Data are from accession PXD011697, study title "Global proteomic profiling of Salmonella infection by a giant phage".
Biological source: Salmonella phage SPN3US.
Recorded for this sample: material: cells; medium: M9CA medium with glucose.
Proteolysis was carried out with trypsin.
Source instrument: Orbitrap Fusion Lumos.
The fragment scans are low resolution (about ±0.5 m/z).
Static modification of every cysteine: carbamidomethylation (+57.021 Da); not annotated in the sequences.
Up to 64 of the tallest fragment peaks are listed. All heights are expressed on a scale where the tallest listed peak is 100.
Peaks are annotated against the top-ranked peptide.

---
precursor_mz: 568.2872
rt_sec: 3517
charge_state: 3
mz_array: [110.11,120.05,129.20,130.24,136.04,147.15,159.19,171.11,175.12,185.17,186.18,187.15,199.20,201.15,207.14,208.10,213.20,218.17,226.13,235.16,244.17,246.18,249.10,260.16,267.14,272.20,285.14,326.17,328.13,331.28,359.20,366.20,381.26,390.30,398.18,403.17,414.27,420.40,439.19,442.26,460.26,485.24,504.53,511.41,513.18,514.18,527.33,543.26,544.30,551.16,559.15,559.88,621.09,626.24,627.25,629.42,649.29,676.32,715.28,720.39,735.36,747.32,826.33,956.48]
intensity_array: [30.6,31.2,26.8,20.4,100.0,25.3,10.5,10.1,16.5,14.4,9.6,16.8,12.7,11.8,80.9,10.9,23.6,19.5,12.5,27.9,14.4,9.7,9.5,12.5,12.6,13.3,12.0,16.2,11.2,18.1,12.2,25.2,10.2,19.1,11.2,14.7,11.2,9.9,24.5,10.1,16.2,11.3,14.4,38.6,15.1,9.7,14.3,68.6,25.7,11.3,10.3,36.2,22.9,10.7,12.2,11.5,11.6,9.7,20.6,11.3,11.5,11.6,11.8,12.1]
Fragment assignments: y(1) +K 147.15 | y(2) +A 218.17 | y(3) +L 331.28 | y(5) +PD 543.26 | y(5)++ 272.20 | y(9) 956.48 | y(11)++ +HF 621.09 | b(2) +AY 235.16 | b(6) 747.32 | b(11)++ 629.42 | y(2)-NH3 201.15 | a(2) 207.14 | imm H 110.11 | imm F 120.05 | imm Y 136.04 | y(5) iso1 544.30
Best match: AYVEHFIQGDPDLAK
Chance of being right: 0.99
Lower-ranked matches: none
Mods: none
Theoretical neutral mass: 1701.8362 Da
Precursor error: +2.1 ppm
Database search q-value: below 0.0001
Observed mass: 1701.840 Da